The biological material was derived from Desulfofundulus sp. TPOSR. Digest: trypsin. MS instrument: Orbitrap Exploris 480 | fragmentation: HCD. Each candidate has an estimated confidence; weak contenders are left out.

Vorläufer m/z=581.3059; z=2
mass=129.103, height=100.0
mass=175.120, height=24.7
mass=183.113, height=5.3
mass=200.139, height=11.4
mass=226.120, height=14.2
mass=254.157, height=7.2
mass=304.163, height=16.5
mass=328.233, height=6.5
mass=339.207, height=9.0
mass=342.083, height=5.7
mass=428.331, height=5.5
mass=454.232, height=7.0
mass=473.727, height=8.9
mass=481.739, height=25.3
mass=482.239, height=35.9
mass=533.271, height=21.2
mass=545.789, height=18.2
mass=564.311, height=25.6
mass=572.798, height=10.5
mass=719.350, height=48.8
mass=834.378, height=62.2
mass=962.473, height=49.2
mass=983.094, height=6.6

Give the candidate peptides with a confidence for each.
AKKDWATADR
Match confidence: very high

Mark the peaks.
175.12 (y1), 533.27 (y5), 719.35 (y6), 834.38 (y7), 962.47 (y8), 481.74 (y8++), 545.79 (y9++), 200.14 (b2), 328.23 (b3), 183.11 (b2-NH3), 572.80 (precursor-NH3++)

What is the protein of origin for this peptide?
Cysteine--tRNA ligase (cysS, A0A6N7IR01, Desulfofundulus thermobenzoicus), residues 449 to 458; the same sequence is also encoded elsewhere (other genes: 1).

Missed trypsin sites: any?
No cut occurred after K2 and K3, so the count is 2.